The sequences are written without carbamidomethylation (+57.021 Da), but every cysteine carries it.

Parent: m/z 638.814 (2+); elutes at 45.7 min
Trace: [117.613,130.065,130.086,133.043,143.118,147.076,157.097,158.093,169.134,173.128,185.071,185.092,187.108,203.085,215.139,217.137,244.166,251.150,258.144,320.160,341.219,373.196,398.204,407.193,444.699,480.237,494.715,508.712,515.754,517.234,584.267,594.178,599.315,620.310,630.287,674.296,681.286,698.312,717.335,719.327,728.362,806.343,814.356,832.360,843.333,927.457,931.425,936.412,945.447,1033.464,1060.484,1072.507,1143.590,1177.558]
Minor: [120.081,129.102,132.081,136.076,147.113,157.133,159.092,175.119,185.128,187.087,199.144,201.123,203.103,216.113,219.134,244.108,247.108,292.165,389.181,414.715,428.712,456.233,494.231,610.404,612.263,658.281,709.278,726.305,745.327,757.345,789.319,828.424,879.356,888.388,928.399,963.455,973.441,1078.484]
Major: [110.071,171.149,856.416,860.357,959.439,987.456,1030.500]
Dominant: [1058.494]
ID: VVDEREQMAIS, firm, 99%
Modifications: none
Monoisotopic mass: 1275.6129 Da
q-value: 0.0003
Measured neutral mass: 1275.613 Da
Cleavage: one end was not made by the enzyme
Residues the ladder does not order: E4-R5, I10-S11
Peaks accounted for:
* 1058.49 = b9
* 856.42 = b7
* 1030.50 = a9
* 171.15 = a2
* 987.46 = b8
* 1078.48 = y9
* 199.14 = b2
* 219.13 = y2
* 428.71 = b7^2
* 494.23 = b8^2
* 963.46 = y8
* 828.42 = a7
* 201.12 = y2-18
* 945.45 = y8-18
* 728.36 = b6
* 1177.56 = y10
* 599.32 = b5

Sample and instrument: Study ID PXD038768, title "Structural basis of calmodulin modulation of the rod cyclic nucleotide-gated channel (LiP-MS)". Taxonomy: Bos taurus. Experimental condition: material: rod outer segment membranes. For digestion, trypsin was used. Fragment spectra were generated by HCD and measured on Orbitrap Exploris 480.